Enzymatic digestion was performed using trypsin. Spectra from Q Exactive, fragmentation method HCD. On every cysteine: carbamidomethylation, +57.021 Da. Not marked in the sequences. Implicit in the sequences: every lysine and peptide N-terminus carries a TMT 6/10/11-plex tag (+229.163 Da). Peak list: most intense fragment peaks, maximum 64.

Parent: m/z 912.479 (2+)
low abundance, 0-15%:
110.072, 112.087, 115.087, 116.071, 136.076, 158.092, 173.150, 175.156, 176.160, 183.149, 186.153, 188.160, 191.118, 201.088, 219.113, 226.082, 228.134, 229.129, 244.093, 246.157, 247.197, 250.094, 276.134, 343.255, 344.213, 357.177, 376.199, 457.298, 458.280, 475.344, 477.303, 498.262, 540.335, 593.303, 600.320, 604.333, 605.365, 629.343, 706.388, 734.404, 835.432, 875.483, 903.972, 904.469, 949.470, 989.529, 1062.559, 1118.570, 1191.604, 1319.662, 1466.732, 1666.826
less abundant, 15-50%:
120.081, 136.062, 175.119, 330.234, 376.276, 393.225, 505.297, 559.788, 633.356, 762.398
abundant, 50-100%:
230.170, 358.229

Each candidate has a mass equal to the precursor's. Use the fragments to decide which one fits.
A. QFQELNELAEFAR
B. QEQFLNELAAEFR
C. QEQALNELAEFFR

Best fit: A

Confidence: firm, 99%
Labelled peaks: 175.119 -> y1; 246.157 -> y2; 393.225 -> y3; 593.303 -> y5; 706.388 -> y6; 835.432 -> y7; 949.470 -> y8; 1062.559 -> y9; 1191.604 -> y10; 1319.662 -> y11; 1466.732 -> y12; 358.229 -> b1; 505.297 -> b2; 633.356 -> b3; 762.398 -> b4; 875.483 -> b5; 989.529 -> b6; 1118.570 -> b7; 158.092 -> y1-NH3; 229.129 -> y2-NH3; 376.199 -> y3-NH3; 330.234 -> a1; 477.303 -> a2; 605.365 -> a3; 734.404 -> a4; 903.972 -> precursor-NH3++; 191.118 -> FA-CO internal; 201.088 -> AE internal; 219.113 -> FA internal; 226.082 -> NE-H2O internal; 228.134 -> LN internal; 244.093 -> NE internal; 276.134 -> FQ internal; 357.177 -> ELN internal; 112.087 -> immonium R-NH3; 120.081 -> immonium F; 230.170 -> cleaved tag; 904.469 -> precursor-NH3++ M+1